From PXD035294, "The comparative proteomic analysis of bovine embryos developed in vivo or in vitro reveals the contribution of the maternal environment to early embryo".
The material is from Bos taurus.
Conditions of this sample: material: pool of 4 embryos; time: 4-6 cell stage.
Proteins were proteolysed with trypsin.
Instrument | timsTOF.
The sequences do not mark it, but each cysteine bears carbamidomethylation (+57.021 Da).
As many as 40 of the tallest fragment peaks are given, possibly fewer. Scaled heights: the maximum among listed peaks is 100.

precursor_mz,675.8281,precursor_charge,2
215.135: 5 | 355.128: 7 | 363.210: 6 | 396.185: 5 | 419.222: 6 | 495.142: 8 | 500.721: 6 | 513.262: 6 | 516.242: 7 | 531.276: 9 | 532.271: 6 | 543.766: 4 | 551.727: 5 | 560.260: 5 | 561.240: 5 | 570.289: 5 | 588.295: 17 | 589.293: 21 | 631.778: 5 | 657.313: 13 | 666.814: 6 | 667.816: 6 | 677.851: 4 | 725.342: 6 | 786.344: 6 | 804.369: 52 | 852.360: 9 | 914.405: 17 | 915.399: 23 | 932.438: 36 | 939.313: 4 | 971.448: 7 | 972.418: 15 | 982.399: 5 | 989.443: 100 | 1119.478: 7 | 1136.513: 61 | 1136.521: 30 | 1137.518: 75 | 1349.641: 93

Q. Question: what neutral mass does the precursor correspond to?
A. Take the m/z, subtract 1.00728, multiply what remains by 2, and you get 1349.642 Da.

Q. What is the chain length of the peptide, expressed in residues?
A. Residues: 13.

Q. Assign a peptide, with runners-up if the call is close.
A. TLFGQESGPSAEK [99%]

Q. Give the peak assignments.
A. y5 (531.276), y6 +G (588.295), y8 +ES (804.369), y9 +Q (932.438), y10 +G (989.443), y11 +F (1136.521), b2 +TL (215.135), b4 +FG (419.222), y5-18 (513.262), y6-18 (570.289), y7-18 (657.313), y8-18 (786.344), y9-18 (914.405), y9-17 (915.399), y10-18 (971.448), y10-17 (972.418), y11-17 (1119.478), y11-17(2+) (560.260), parent-18(2+) (666.814)